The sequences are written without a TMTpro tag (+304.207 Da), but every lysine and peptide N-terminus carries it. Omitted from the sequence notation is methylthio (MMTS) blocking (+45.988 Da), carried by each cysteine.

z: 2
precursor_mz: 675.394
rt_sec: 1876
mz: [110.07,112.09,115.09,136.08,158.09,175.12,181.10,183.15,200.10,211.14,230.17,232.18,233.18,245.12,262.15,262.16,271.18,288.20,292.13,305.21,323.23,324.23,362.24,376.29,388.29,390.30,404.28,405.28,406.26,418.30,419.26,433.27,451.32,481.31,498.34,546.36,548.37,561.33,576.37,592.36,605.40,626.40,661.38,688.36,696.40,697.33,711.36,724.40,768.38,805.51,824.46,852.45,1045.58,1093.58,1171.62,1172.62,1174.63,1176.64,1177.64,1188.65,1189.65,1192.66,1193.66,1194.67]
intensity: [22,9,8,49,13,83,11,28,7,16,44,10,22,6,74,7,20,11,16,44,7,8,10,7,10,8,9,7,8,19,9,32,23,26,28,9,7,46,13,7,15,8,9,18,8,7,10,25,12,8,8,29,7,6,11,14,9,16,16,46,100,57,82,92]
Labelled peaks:
  112.09 imm R-NH3
  136.08 imm Y
  158.09 y1-NH3
  175.12 y1
  271.18 y2-NH3
  288.20 y2
  305.21 whole tag
  324.23 internal-PIL
  362.24 b1
  405.28 a2
  433.27 b2
  481.31 y4-NH3
  498.34 y4
  561.33 b3
  626.40 y5
  696.40 a4
  724.40 b4
  824.46 a5
  852.45 b5
Proposed peptides:
1. GAQYQPILR (99%)
Modifications: only the fixed ones; Molecular formula: C55[13C]7H101N15[15N]2O16; Monoisotopic mass: 1348.7788 Da; Matched intensity: 33%; Stretches of unproven order: P6-I7

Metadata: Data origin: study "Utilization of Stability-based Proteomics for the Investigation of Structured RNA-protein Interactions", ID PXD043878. The biological source of the sample is Homo sapiens. Experimental condition: strain: LNCaP; material: nuclear lysate. Proteolysis: trypsin. Measured on Orbitrap Exploris 480 (HCD).